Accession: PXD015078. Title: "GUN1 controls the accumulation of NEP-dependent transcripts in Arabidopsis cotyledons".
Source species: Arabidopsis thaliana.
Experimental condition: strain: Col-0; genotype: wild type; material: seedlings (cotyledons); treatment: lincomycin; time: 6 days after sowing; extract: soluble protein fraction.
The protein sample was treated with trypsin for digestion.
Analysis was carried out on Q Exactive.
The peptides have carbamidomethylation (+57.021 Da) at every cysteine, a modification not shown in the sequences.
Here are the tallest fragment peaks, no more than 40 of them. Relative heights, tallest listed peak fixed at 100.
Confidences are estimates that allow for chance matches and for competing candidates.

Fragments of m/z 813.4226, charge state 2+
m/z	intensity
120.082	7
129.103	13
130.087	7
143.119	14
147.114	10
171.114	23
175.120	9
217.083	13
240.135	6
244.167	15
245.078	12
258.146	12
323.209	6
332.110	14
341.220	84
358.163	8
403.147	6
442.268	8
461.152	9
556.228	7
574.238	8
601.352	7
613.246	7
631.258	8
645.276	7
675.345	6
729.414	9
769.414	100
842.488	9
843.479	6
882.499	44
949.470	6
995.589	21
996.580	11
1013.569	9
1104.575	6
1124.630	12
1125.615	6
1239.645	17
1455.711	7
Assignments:
147.114 y1+ +K
244.167 y2+ +P
341.220 y3+ +P
442.268 y4+ +T
769.414 y7+ +PET
882.499 y8+ +I
995.589 y9+ +I
1124.630 y10+ +E
1239.645 y11+ +D
171.114 b2+ +VA
258.146 b3+ +S
631.258 b6+ +EDE
129.103 y1-H2O+
130.087 y1-NH3+
323.209 y3-H2O+
240.135 b3-H2O+
613.246 b6-H2O+
143.119 a2+
217.083 internal-SE
245.078 internal-ED
332.110 internal-SED
358.163 internal-DEI
403.147 internal-ASED
461.152 internal-SEDE
Candidates, best first:
1. VASEDEIIPETTPPK - 0.99
Modifications: none
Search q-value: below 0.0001
Precursor neutral mass: 1624.831 Da